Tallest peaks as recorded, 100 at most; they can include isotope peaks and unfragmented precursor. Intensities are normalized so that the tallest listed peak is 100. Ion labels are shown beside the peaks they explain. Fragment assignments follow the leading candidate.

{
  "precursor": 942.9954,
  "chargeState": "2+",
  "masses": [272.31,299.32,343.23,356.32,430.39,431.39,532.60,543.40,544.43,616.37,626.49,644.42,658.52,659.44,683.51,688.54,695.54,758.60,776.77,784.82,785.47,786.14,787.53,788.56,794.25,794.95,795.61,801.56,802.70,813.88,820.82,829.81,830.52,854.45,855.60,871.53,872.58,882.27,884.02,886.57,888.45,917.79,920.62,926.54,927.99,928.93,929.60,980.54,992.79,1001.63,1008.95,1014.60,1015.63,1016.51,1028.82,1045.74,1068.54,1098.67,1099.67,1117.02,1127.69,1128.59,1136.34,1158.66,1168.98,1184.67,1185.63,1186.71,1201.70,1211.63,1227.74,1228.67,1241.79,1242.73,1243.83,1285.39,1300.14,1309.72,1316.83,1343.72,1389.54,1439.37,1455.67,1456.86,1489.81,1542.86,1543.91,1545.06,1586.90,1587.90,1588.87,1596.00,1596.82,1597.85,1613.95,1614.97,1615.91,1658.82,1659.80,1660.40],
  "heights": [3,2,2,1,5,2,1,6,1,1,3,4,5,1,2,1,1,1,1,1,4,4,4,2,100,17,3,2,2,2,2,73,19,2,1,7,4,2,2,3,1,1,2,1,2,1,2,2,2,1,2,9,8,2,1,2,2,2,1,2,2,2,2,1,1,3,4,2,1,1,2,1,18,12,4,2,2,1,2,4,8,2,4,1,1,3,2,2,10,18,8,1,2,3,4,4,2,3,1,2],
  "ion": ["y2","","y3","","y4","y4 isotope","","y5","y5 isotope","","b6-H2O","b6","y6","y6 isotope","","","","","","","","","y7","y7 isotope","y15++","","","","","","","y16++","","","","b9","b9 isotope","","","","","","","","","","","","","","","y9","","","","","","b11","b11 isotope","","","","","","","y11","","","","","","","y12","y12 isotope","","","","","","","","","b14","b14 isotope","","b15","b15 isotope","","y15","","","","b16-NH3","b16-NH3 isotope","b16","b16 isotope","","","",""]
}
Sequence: NIAPTFGGINLEDISAPR (prob. 99%)
PTMs: none | Theoretical neutral mass: 1883.9741 Da | Bonds covered: 11 of 17 | Precursor neutral mass: 1883.976 Da

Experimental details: The study's record names Bathymodiolus thermophilus and Bathymodiolus azoricus. Recorded for this sample: material: gill tissue. The peptides result from digestion with trypsin. Low-resolution MS/MS; allow 0.5 m/z on fragment masses.